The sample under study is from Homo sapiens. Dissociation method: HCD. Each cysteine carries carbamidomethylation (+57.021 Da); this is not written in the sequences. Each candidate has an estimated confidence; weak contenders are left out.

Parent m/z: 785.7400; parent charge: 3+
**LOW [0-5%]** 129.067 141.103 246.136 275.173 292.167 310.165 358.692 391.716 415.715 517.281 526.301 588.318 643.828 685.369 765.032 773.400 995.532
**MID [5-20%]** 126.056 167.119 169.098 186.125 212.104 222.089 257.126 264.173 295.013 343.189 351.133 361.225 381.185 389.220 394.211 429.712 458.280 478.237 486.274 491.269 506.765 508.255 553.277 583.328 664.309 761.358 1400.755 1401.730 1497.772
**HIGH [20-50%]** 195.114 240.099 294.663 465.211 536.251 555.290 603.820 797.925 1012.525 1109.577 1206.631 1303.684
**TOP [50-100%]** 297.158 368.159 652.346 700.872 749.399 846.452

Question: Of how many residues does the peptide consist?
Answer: A total of 21 residues.

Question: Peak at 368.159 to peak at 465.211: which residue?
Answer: The difference is 97.052, which corresponds to proline (P), residue mass 97.053.

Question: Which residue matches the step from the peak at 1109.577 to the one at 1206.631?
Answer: The match is proline (P): gap 97.054, residue mass 97.053.

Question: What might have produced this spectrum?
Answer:
1) [Gln->pyro-Glu]-QQQPAQPPPPPPPPQQQQQQK (confidence 0.99)

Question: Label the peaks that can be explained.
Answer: 749.399 is y13++, 297.158 is QPA internal, 368.159 is b3, 652.346 is y11++, 846.452 is y15++, 700.872 is y12++, 1109.577 is y9, 1206.631 is y10, 603.820 is y10++, 797.925 is y14++, 240.099 is b2, 1303.684 is y11, 465.211 is b4, 536.251 is b5, 1012.525 is y8, 555.290 is y9++, 195.114 is PP internal, 664.309 is b6, 257.126 is QQ internal, 394.211 is y6++, 761.358 is b7, 169.098 is PA internal, 351.133 is b3-NH3, 583.328 is PPPPPP internal, 167.119 is PP-CO internal, 222.089 is b2-H2O, 389.220 is PPPP internal, 212.104 is a2, 506.765 is y8++, 486.274 is PPPPP internal, 508.255 is a5, 292.167 is PPP internal, 588.318 is PAQPPP internal, 275.173 is y2, 141.103 is PA-CO internal, 643.828 is y11-NH3++, 517.281 is PPPPQ internal

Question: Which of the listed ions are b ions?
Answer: b2, b3, b4, b5, b6 and b7.

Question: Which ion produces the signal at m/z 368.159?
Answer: m/z 368.159 = b3; the first 3 residues (QQQ), charge 1+.

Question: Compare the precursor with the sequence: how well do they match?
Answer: Calculated m/z 785.7329 implies an error of +9.1 ppm.